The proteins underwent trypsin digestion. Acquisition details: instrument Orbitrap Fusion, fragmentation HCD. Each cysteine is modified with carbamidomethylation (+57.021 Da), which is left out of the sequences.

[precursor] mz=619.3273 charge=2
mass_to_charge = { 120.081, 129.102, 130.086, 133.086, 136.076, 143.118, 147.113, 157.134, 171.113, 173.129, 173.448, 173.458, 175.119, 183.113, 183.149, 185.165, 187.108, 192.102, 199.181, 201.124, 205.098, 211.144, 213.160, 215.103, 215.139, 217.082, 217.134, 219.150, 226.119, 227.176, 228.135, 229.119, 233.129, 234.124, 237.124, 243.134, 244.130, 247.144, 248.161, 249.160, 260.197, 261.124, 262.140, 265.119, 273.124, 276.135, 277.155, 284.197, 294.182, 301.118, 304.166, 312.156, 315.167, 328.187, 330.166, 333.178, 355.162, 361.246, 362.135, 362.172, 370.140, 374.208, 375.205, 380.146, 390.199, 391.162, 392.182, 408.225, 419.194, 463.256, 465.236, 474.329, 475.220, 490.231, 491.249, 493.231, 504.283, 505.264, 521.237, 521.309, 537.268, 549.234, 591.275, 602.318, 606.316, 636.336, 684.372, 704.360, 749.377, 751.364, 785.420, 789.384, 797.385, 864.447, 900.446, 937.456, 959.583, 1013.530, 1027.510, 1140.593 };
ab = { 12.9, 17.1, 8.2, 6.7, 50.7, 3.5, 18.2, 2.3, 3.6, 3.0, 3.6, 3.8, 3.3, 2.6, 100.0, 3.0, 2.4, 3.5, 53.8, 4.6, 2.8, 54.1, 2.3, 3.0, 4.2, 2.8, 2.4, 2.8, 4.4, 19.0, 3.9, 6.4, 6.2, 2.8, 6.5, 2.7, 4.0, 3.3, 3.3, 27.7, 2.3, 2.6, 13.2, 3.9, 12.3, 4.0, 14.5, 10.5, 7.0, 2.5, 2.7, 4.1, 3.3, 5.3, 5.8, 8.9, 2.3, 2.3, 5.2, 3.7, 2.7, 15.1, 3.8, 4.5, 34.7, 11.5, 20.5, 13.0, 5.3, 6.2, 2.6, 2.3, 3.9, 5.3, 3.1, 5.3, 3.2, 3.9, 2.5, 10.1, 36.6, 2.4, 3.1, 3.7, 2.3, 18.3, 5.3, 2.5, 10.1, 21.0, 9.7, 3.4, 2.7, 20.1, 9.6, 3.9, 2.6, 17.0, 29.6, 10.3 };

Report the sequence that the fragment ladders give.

For precursor m/z 619.3273 and charge 2+: neutral mass 1236.640 Da.

y ladder from the C-terminus, baseline water + proton = 19.018:
y1 147.113: +128.095 = K
y2 262.140: +115.027 = D
y3 333.178: +71.038 = A
y4 390.199: +57.021 = G
y5 537.268: +147.069 = F
y6 636.336: +99.068 = V
y7 751.364: +115.028 = D
y8 864.447: +113.083 = L/I
y9 1027.510: +163.063 = Y
y10 1140.593: +113.083 = L/I
Remainder from the last y ion to MH+: 97.05 = P

b ions: N-terminus first, starting mass one proton (1.007):
b2 211.144: +210.137 = a mass that would fit L/I + P
b3 374.208: +163.064 = Y
b5 602.318: +228.110 = a mass that would fit D + L/I, or E + V, or M + P

Peptide matched to the spectrum: PLYLDVFGADK, computed mass 1236.639 Da. The steps do not tell L from I, so the letters chosen there are not shown by the ladders.

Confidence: 99%
What each peak is:
- immonium F, 120.081
- y1-H2O, 129.102
- y1-NH3, 130.086
- immonium Y, 136.076
- y1, 147.113
- a2, 183.149
- int(DV-CO), 187.108
- int(LD-CO), 201.124
- int(FG), 205.098
- b2, 211.144
- int(DV), 215.103
- int(VF-CO), 219.150
- int(LD), 229.119
- y2-H2O, 244.130
- int(VF), 247.144
- int(LY-CO), 249.160
- y2, 262.140
- int(FGA), 276.135
- int(LY), 277.155
- int(VFG), 304.166
- y3-H2O, 315.167
- int(LDV), 328.187
- y3, 333.178
- int(DVF), 362.172
- b3, 374.208
- int(VFGA), 375.205
- y4, 390.199
- int(FGAD), 391.162
- int(YLD), 392.182
- int(DVFG), 419.194
- int(YLDV), 491.249
- int(LYLD), 505.264
- y5, 537.268
- b5, 602.318
- y6, 636.336
- y7, 751.364
- y8, 864.447
- y9, 1027.510
- y10, 1140.593